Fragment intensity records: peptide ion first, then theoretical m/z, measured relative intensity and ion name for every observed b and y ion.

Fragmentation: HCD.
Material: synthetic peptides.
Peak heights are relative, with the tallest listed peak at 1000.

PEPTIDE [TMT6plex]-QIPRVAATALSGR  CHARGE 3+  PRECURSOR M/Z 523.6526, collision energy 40
175.1190 | 1000 y1
232.1404 | 131 y2
319.1725 | 164 y3
358.2288 | 787 b1
362.7370 | 443 b4^2+
412.2712 | 33 b5^2+
432.2565 | 213 y4
447.7898 | 66 b6^2+
471.3128 | 1000 b2
483.3083 | 115 b7^2+
503.2936 | 328 y5
533.8322 | 459 b8^2+
549.8226 | 295 y11^2+
569.3507 | 672 b9^2+
604.3413 | 426 y6
606.3646 | 246 y12^2+
625.8928 | 344 b10^2+
669.4088 | 180 b11^2+
675.3784 | 508 y7
697.9195 | 279 b12^2+
746.4155 | 574 y8
845.4839 | 459 y9
1066.6571 | 66 b8
1137.6942 | 115 b9

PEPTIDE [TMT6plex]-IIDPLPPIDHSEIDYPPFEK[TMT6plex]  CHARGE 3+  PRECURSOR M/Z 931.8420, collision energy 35
343.2543 | 230 b1
375.2234 | 40 y4^2+
376.2757 | 310 y1
423.7498 | 110 y5^2+
456.3383 | 140 b2
505.3183 | 120 y2
571.3653 | 820 b3
652.3867 | 100 y3
668.4180 | 170 b4
670.8924 | 90 b10^2+
714.4084 | 130 b11^2+
749.4395 | 380 y4
778.9297 | 130 b12^2+
781.5021 | 750 b5
795.9037 | 10 y11^2+
835.4717 | 40 b13^2+
846.4922 | 1000 y5
878.5549 | 40 b6
892.9852 | 210 b14^2+
958.4856 | 20 y14^2+
974.5169 | 30 b15^2+
1007.0120 | 90 y15^2+
1009.5556 | 270 y6
1088.6917 | 60 b8
1124.5825 | 130 y7
1203.7186 | 180 b9
1237.6666 | 80 y8
1366.7092 | 30 y9
1453.7412 | 70 y10

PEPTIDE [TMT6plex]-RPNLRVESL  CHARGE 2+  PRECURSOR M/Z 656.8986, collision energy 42
132.1019 | 143 y1
219.1339 | 286 y2
386.2713 | 571 b1
433.7797 | 286 b5^2+
464.2665 | 238 y8^2+
483.3241 | 71 b2
547.8352 | 357 b7^2+
591.3513 | 214 b8^2+
597.3670 | 71 b3
603.3461 | 95 y5
710.4510 | 119 b4
716.4301 | 71 y6
927.5258 | 1000 y8

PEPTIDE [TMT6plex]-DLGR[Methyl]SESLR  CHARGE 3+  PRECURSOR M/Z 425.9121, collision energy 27
175.1190 | 520 y1
288.2030 | 30 y2
296.1585 | 30 y5^2+
343.2133 | 160 b4^2+
345.1971 | 710 b1
375.2350 | 240 y3
381.2169 | 60 y6^2+
386.7294 | 50 b5^2+
409.7276 | 30 y7^2+
451.2507 | 250 b6^2+
458.2812 | 120 b2
466.2696 | 1000 y8^2+
494.7667 | 460 b7^2+
504.2776 | 110 y4
515.3027 | 160 b3
551.3087 | 440 b8^2+
591.3097 | 250 y5

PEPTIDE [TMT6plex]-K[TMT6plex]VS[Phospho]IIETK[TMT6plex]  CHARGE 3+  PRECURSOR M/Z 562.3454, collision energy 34
294.2177 | 560 b1^2+
343.7519 | 610 b2^2+
376.2757 | 620 y1
427.2511 | 50 b3^2+
477.3234 | 820 y2
540.3351 | 270 b5^2+
587.4281 | 120 b1
604.8564 | 130 b6^2+
606.3660 | 1000 y3
686.4965 | 60 b2
719.4501 | 600 y4
832.5341 | 290 y5

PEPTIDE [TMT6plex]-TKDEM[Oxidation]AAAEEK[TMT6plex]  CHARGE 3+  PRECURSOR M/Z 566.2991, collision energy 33
287.6735 | 20 b3^2+
352.1948 | 50 b4^2+
376.2757 | 350 y1
425.7125 | 110 b5^2+
459.3128 | 200 b2
461.2311 | 150 b6^2+
496.7496 | 90 b7^2+
505.3183 | 590 y2
574.3398 | 210 b3
634.3609 | 660 y3
703.3824 | 190 b4
705.3980 | 1000 y4
776.4351 | 380 y5
847.4723 | 180 y6
850.4178 | 70 b5
921.4549 | 30 b6
992.4920 | 60 b7

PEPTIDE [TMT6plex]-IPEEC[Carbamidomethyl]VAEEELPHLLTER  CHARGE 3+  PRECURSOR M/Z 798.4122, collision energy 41
175.1190 | 160 y1
304.1616 | 40 y2
343.2543 | 590 b1
384.7218 | 130 y6^2+
405.2092 | 90 y3
433.2481 | 60 y7^2+
440.3070 | 20 b2
518.2933 | 240 y4
569.3496 | 350 b3
631.3774 | 370 y5
698.3922 | 590 b4
768.4363 | 280 y6
858.4229 | 700 b5
865.4890 | 1000 y7
957.4913 | 250 b6
978.5731 | 180 y8
1028.5284 | 180 b7
1107.6157 | 140 y9
1157.5710 | 120 b8
1236.6583 | 140 y10
1286.6135 | 70 b9
1365.7009 | 110 y11
1415.6561 | 80 b10
1436.7380 | 150 y12
1528.7402 | 20 b11
1535.8064 | 20 y13

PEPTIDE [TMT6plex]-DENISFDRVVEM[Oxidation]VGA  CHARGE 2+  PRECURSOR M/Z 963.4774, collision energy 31
246.1448 | 125 y3
345.1971 | 1000 b1
474.2397 | 625 b2
588.2827 | 500 b3
603.8013 | 375 b8^2+
653.3354 | 125 b9^2+
701.3668 | 625 b4
702.8697 | 250 b10^2+
767.3910 | 1000 b11^2+
788.3987 | 250 b5
840.9087 | 500 b12^2+
876.4608 | 625 y8
890.4429 | 375 b13^2+
918.9536 | 250 b14^2+
935.4672 | 125 b6
1050.4941 | 625 b7